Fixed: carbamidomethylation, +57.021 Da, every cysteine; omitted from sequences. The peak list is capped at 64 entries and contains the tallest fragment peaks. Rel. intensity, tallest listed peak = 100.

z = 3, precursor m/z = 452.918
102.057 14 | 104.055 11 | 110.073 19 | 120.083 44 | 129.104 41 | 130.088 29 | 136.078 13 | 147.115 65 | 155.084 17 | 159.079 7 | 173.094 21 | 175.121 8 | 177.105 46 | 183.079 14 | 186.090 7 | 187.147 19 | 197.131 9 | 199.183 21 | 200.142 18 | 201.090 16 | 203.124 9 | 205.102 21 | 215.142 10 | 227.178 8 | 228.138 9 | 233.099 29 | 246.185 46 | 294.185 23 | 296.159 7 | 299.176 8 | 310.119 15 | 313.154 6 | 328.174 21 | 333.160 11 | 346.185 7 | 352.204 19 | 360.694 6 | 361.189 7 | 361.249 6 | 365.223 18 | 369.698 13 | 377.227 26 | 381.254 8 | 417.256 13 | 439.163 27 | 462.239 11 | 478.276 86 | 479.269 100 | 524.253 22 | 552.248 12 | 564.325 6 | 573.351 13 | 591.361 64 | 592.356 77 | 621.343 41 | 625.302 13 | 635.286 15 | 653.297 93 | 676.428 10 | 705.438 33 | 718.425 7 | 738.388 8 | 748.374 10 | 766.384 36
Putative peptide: TIHGDEILTMVK - near certain
Mods: none
Formula: C59H101N15O19S
Matched intensity: 56%
Bond coverage: 9 of 11
Neutral mass: 1355.732 Da
Explained peaks: Imm-E at 102.057, Imm-M at 104.055, Imm-H at 110.073, y1-H2O at 129.104, y1-NH3 at 130.088, y1 at 147.115, a2 at 187.147, b2-H2O at 197.131, IL-CO internal at 199.183, TM-CO internal at 205.102, b2 at 215.142, IL internal at 227.178, TM internal at 233.099, y2 at 246.185, HGD internal at 310.119, LTM-H2O internal at 328.174, LTM internal at 346.185, b3 at 352.204, y3 at 377.227, HGDE internal at 439.163, y4 at 478.276, b5 at 524.253, y5-H2O at 573.351, y5 at 591.361, a6 at 625.302, b6-H2O at 635.286, b6 at 653.297, a7 at 738.388, b7-H2O at 748.374, b7 at 766.384
Apparently also in the isolation window: EALINAFK, charge 2, m/z 453.27; its peaks: b2 at 201.090, y2 at 294.185, y3 at 365.223, y4 at 479.269, y5 at 592.356, y6 at 705.438

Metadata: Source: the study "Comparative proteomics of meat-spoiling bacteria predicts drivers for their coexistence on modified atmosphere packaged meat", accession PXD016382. Sample details: material: bacterial cells; medium: meat simulation medium; time: exponential growth phase. Peptides were generated by digestion with trypsin. Spectra were acquired by HCD fragmentation; the instrument was Q Exactive HF-X.